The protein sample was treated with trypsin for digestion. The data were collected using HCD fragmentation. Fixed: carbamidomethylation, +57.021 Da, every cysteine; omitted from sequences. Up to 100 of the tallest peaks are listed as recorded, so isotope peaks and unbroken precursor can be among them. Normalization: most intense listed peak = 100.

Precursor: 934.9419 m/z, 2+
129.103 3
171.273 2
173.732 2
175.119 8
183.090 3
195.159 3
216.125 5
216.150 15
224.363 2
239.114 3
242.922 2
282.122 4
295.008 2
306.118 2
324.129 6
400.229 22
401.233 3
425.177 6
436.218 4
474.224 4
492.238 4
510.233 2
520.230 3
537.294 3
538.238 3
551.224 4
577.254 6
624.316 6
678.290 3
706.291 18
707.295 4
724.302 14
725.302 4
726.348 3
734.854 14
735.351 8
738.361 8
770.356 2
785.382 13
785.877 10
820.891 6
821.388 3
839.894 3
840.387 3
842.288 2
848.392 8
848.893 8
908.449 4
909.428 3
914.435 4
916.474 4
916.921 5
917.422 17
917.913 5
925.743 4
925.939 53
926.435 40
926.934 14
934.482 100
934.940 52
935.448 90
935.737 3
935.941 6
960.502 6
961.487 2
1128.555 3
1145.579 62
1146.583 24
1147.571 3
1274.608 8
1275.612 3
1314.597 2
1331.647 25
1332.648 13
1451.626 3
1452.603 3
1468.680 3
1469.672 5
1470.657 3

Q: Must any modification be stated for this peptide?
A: Yes, namely acetylation on the N-terminus.

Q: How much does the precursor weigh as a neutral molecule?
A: From (m/z − 1.00728) × 2 we get 1867.869 Da.

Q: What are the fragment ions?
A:
precursor++ 13C: 935.448
y10+: 1145.579
precursor-H2O++: 925.939
precursor++: 934.940
precursor-H2O++ 13C: 926.435
y12+: 1331.647
y10+ 13C: 1146.583
y3+: 400.229
b6-H2O+: 706.291
y13++: 734.854
b6+: 724.302
precursor-H2O++ 13C2: 926.934
y12+ 13C: 1332.648
y14++: 785.382
y14++ 13C: 785.877
y13++ 13C: 735.351
y1+: 175.119
y6+: 738.361
y11+: 1274.608
internal HGE: 324.129
internal THGE: 425.177
b5-H2O+: 577.254
y15++: 820.891
precursor++ 13C2: 935.941
y5+: 624.316
b13+: 1469.672
b2-H2O+: 282.122
y8-H2O+: 916.474
b6+ 13C: 725.302
b6-H2O+ 13C: 707.295
y15++ 13C: 821.388
y13-NH3++: 726.348
y4+: 537.294
y13+: 1468.680
b4+: 538.238
y11+ 13C: 1275.612
y3+ 13C: 401.233
b13-NH3+: 1452.603
y10-NH3+: 1128.555
b13-H2O+: 1451.626
b4-H2O+: 520.230
internal TH: 239.114
b12-H2O+: 1314.597
internal HGE-H2O: 306.118

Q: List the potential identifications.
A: (+42.01)-WATHGEPNPVNSHPQR (0.90)

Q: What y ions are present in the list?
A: y1, y3, y4, y5, y6, y10, y11, y12, y13, y14 and y15.

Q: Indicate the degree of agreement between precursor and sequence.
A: Since the calculated m/z is 934.9430, the error works out to -1.1 ppm.

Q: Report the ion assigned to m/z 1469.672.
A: Identity of m/z 1469.672: b13+ - the first 13 residues (WATHGEPNPVNSH), charge 1+.

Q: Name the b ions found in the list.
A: b4, b6 and b13.